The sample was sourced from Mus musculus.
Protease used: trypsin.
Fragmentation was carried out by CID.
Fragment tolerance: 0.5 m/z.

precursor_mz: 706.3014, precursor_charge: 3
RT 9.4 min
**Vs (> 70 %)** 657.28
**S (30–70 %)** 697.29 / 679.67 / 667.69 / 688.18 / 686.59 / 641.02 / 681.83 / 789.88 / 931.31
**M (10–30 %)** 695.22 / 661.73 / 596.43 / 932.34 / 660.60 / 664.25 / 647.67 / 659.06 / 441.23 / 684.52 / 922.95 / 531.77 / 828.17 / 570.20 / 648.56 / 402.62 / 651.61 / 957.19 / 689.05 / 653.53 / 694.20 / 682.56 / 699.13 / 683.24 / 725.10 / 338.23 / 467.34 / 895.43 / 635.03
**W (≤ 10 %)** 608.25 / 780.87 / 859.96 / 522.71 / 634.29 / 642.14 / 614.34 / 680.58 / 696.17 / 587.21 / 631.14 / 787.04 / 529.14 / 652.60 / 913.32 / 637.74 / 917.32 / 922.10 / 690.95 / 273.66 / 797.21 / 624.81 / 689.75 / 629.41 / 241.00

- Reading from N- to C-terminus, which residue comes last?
  Arginine [R].

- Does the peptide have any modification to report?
  Yes, it bears a TMT 6/10/11-plex tag on the N-terminus and phosphorylation on T3.

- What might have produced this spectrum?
  (+229.16)-AGT(+79.97)EEEEEEEEQSRR - almost certain

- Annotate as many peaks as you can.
  b9++ 657.28
y12++ 789.88
y9++ 596.43
b3-H3PO4 or y10+++ 441.23
b14-H3PO4++ 922.95
y8++ 531.77
y5++ 338.23
y7++ 467.34
b9-H3PO4++ 608.25
y14-H3PO4++ 859.96
y4++ 273.66
b5 797.21

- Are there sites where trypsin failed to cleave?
  The chain stayed uncut after R14, which makes 1.